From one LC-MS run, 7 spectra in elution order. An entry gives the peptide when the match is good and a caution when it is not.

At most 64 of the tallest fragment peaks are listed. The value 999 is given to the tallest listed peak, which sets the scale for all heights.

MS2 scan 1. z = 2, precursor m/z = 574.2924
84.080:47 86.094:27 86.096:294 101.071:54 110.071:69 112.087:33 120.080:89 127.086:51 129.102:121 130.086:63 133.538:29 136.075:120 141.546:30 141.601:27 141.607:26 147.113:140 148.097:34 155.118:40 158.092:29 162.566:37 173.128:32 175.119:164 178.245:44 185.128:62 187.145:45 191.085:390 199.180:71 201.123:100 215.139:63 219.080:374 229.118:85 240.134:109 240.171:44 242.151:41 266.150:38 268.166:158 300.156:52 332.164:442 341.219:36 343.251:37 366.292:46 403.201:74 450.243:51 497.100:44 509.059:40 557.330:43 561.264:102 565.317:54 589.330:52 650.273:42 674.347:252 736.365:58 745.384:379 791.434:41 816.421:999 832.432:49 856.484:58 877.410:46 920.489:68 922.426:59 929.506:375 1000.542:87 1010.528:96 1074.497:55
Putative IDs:
* M[Oxidation]AIAALE[Methyl]NER: toss-up
* M[Oxidation]AIAALENE[Methyl]R: toss-up
Peak labels, assuming the first:
ion	m/z
immonium L/I	86.096
immonium R-NH3	112.087
y(1)-NH3	158.092
y(1)	175.119
int(AI)	185.128
a(2)	191.085
b(2)	219.080
b(3)-CH4SO	268.166
b(3)	332.164
b(4)	403.201
y(4)	561.264
y(5)	674.347
y(6)	745.384
y(7)	816.421
y(8)	929.506
y(9)	1000.542

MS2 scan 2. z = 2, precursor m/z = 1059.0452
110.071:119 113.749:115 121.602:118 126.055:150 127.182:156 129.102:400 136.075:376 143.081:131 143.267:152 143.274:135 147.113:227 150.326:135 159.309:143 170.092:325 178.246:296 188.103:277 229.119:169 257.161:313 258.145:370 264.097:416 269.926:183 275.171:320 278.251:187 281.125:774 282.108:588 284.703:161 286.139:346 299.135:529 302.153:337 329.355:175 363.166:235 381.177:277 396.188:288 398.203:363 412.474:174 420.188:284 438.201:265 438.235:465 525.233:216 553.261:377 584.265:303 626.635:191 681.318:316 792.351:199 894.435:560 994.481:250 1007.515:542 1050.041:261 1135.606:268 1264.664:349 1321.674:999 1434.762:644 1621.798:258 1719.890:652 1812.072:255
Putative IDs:
* [Acetyl]-QQVGEVLGEKINVQDYQK: likely
Peak labels:
ion	m/z
y(1)-H2O	129.102
immonium Y	136.075
a(1)	143.081
y(1)	147.113
int(EV)	229.119
y(2)-H2O	257.161
y(2)-NH3	258.145
y(2)	275.171
b(2)-H2O	281.125
b(2)-NH3	282.108
int(VGE)	286.139
b(2)	299.135
b(3)-NH3	381.177
b(3)	398.203
b(4)-NH3	438.201
y(3)	438.235
y(4)	553.261
b(5)	584.265
y(5)	681.318
y(7)	894.435
y(8)	1007.515
parent-H2O 2+	1050.041
y(9)	1135.606
y(10)	1264.664
y(11)	1321.674
y(12)	1434.762
y(15)	1719.890

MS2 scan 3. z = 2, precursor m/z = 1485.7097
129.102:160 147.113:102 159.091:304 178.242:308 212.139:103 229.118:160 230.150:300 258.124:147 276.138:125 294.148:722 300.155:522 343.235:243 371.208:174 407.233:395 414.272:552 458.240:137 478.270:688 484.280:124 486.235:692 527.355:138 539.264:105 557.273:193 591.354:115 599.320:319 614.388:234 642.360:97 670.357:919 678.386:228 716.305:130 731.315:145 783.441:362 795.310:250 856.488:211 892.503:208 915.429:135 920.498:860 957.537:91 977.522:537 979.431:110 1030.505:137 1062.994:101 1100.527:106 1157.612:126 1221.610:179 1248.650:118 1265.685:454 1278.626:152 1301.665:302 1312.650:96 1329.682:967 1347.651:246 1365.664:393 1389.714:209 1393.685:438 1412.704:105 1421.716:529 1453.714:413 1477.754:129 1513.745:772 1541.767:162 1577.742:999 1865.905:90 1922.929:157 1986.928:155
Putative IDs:
* DLAWIALHGPM[Oxidation]GSPDPMQTNQSIAIM[Dioxidation]K: toss-up
* DLAWIALHGPM[Oxidation]GSPDPM[Dioxidation]QTNQSIAIMK: long shot
* DLAWIALHGP[Oxidation]MGSPDPMQTNQSIAIM[Dioxidation]K: long shot
Peak labels, assuming the first:
ion	m/z
y(1)-H2O	129.102
y(1)	147.113
immonium W	159.091
b(2)	229.118
b(3)	300.155
int(LAW)	371.208
a(4)	458.240
b(4)	486.235
b(5)	599.320
a(6)	642.360
b(6)	670.357
b(7)	783.441
a(8)	892.503
b(8)	920.498
b(9)	977.522
b(11)-CH4SO	1157.612
b(11)	1221.610
b(12)	1278.626
b(13)-CH4SO	1301.665
b(13)-H2O	1347.651
b(13)	1365.664
y(12)	1393.685
parent-CH4SO 2+	1453.714
b(15)-CH4SO	1513.745
b(15)	1577.742
y(19)-CH4SO	1986.928

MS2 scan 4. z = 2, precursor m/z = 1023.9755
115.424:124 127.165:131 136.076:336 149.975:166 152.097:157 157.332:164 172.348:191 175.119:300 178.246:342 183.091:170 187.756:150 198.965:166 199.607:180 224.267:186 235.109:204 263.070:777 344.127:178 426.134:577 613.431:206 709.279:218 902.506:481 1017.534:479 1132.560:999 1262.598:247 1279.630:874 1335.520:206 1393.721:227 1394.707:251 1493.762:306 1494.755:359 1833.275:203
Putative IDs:
* M[Oxidation]DYQTLFN[Deamidated]DSINQTLAR: near certain
Monoisotopic mass: 2045.9364 Da
Precursor mass error: +0.0 ppm
Peak labels:
ion	m/z
immonium Y	136.076
y(1)	175.119
b(2)	263.070
b(3)	426.134
y(8)	902.506
y(9)	1017.534
y(10)	1132.560
y(11)-NH3	1262.598
y(11)	1279.630
y(13)	1493.762
y(13) iso1	1494.755

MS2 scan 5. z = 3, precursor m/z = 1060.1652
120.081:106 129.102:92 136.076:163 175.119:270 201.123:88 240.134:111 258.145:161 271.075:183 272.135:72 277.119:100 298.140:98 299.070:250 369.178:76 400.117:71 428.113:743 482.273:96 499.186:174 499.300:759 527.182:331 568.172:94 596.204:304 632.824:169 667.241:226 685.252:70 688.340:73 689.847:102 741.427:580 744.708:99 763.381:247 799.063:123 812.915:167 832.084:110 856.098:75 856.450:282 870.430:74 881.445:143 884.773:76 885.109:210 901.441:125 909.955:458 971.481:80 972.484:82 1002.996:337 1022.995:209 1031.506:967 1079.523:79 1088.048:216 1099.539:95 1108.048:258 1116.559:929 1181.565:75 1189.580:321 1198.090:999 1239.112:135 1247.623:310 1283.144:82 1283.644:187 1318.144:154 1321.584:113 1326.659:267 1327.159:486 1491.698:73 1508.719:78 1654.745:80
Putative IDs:
* C[Trioxidation]FEVSAVYGLGWGHVFNHRDDLEPINR: very likely
Monoisotopic mass: 3177.4727 Da
Precursor mass error: +0.3 ppm
Peak labels:
ion	m/z
immonium F	120.081
immonium Y	136.076
y(1)	175.119
int(VSA-H2O)	240.134
int(VSA)	258.145
a(2)	271.075
y(2)-NH3	272.135
int(FE)	277.119
b(2)	299.070
a(3)	400.117
b(3)	428.113
y(4)-NH3	482.273
a(4)	499.186
y(4)	499.300
b(4)	527.182
b(5)-H2O	596.204
y(10) 2+	632.824
b(6)-H2O	667.241
b(6)	685.252
y(11) 2+	689.847
y(6)	741.427
y(12) 2+	763.381
y(13) 2+	812.915
y(7)	856.450
y(14) 2+	881.445
y(15)-NH3 2+	901.441
y(15) 2+	909.955
y(8)	971.481
y(8) iso1	972.484
y(16) 2+	1002.996
y(17)-NH3 2+	1022.995
y(17) 2+	1031.506
y(18) 2+	1088.048
y(19)-NH3 2+	1108.048
y(19) 2+	1116.559
y(20)-NH3 2+	1189.580
y(20) 2+	1198.090
y(21)-NH3 2+	1239.112
y(21) 2+	1247.623
y(22) 2+	1283.144
y(22) 2+ iso1	1283.644
y(23)-NH3 2+	1318.144
y(23) 2+	1326.659
y(23) 2+ iso1	1327.159
y(12)-NH3	1508.719

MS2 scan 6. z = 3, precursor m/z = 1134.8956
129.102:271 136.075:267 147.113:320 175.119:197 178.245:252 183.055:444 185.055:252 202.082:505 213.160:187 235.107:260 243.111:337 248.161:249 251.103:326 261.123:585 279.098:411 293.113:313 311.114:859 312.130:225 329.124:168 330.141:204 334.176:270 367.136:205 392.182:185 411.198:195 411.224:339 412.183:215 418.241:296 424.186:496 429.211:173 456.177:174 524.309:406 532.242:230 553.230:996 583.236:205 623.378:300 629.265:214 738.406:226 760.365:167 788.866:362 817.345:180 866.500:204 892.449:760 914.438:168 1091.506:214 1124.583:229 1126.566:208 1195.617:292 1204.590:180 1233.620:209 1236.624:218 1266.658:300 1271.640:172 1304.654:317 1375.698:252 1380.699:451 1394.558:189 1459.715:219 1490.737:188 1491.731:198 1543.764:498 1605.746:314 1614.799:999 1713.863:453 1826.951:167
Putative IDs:
* W[Dioxidation]QNSVLTAGSEVSNALVAYNAAEEKDVLYTK: very likely
Monoisotopic mass: 3401.6627 Da
Precursor mass error: +0.7 ppm
Peak labels:
ion	m/z
y(1)-H2O	129.102
immonium Y	136.075
y(1)	147.113
y(2)	248.161
int(QNS-H2O)	312.130
b(2)-H2O	329.124
int(QNS)	330.141
int(VAY)	334.176
y(3)	411.224
int(QNSV)	429.211
y(4)	524.309
y(5)	623.378
b(5)-H2O	629.265
y(6)	738.406
b(6)	760.365
y(7)	866.500
b(8)-H2O	914.438
y(9)	1124.583
y(10)	1195.617
y(11)	1266.658
y(24) 2+	1271.640
y(12)	1380.699
y(13)	1543.764
y(14)	1614.799
y(15)	1713.863
y(16)	1826.951

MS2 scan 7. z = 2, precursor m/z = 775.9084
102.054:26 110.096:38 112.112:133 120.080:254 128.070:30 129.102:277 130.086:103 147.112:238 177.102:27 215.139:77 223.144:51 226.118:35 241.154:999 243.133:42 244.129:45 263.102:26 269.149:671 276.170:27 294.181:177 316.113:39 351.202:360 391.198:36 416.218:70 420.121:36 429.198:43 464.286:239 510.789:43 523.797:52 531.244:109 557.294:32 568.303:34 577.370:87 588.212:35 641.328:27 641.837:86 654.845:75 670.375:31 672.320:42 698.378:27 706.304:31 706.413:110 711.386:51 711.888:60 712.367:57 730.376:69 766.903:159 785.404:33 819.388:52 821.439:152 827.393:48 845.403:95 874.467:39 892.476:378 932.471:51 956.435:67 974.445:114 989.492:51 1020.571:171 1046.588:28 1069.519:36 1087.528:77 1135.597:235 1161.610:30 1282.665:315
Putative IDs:
* [Delta:H(2)C(2)]-ELFDKADEILGFK: very likely
Monoisotopic mass: 1549.8028 Da
Precursor mass error: -0.4 ppm
Protein match: Malonyl CoA-acyl carrier protein transacylase (fabD, A0A0H5B1Y7)
Peak labels:
ion	m/z
immonium E	102.054
immonium F	120.080
a(1)	128.070
y(1)-H2O	129.102
y(1)-NH3	130.086
y(1)	147.112
int(EI-CO)	215.139
a(2)	241.154
int(EI)	243.133
int(DK)	244.129
int(FD)	263.102
b(2)	269.149
y(2)-H2O	276.170
y(2)	294.181
int(ADE)	316.113
y(3)	351.202
int(FDK)	391.198
b(3)	416.218
int(ADEI)	429.198
y(4)	464.286
y(9) 2+	510.789
b(4)	531.244
y(10) 2+	568.303
y(5)	577.370
b(5)-H2O	641.328
y(11) 2+	641.837
y(12) 2+	698.378
y(6)	706.413
b(6)-H2O	712.367
b(6)	730.376
parent-H2O 2+	766.903
y(7)	821.439
b(7)-H2O	827.393
b(7)	845.403
y(8)-H2O	874.467
y(8)	892.476
b(8)-H2O	956.435
b(8)	974.445
y(9)	1020.571
b(9)-H2O	1069.519
b(9)	1087.528
y(10)	1135.597
y(11)	1282.665

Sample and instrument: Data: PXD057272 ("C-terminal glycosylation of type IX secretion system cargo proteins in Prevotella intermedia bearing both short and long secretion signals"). Species: Prevotella intermedia ATCC 25611 = DSM 20706. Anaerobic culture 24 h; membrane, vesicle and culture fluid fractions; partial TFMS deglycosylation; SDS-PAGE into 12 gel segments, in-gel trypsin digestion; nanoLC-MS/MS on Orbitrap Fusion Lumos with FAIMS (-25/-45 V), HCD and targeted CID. Sample conditions: strain: ATCC 25611; medium: brain-heart infusion and tryptic soy broth with hemin, vitamin K and cysteine; time: 24 h growth. The proteins were cleaved with trypsin. Instrument used: Orbitrap Fusion Lumos.